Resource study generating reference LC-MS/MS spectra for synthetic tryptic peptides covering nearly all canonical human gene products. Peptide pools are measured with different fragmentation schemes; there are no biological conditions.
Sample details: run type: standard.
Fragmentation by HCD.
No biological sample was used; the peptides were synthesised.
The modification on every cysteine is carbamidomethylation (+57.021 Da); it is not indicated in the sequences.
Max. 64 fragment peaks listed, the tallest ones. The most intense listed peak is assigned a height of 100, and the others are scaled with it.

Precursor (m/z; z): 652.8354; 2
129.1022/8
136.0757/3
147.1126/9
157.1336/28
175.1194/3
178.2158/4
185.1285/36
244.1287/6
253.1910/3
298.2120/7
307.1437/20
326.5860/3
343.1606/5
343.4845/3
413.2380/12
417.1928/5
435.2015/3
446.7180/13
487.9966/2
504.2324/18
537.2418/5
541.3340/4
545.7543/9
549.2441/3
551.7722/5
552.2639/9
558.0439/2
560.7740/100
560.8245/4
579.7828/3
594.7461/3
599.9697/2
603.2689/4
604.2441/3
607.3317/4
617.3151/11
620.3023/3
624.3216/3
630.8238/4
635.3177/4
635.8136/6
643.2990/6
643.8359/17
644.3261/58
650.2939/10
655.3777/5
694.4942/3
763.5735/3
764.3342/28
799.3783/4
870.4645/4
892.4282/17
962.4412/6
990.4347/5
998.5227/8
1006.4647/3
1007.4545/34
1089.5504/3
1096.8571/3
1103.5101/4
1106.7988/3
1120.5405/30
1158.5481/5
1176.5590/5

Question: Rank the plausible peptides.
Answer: AILDKNTNQCK
Conf.: 0.99

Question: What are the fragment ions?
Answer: 147.1126: y1; 307.1437: y2; 435.2015: y3; 549.2441: y4; 650.2939: y5; 764.3342: y6; 892.4282: y7; 446.7180: y7 2+; 1007.4545: y8; 504.2324: y8 2+; 1120.5405: y9; 560.7740: y9 2+; 617.3151: y10 2+; 185.1285: b2; 298.2120: b3; 413.2380: b4; 541.3340: b5; 655.3777: b6; 870.4645: b8; 998.5227: b9; 1158.5481: b10; 579.7828: b10 2+; 129.1022: y1-H2O; 417.1928: y3-H2O; 990.4347: y8-NH3; 1103.5101: y9-NH3; 551.7722: y9-H2O 2+; 552.2639: y9-NH3 2+; 157.1336: a2; 644.3261: prec-NH3 2+; 244.1287: internal-DK

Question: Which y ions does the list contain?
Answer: y1, y2, y3, y4, y5, y6, y7, y8, y9 and y10.

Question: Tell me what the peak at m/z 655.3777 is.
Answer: Assignment for m/z 655.3777: b6, i.e. the first 6 residues (AILDKN), charge 1+.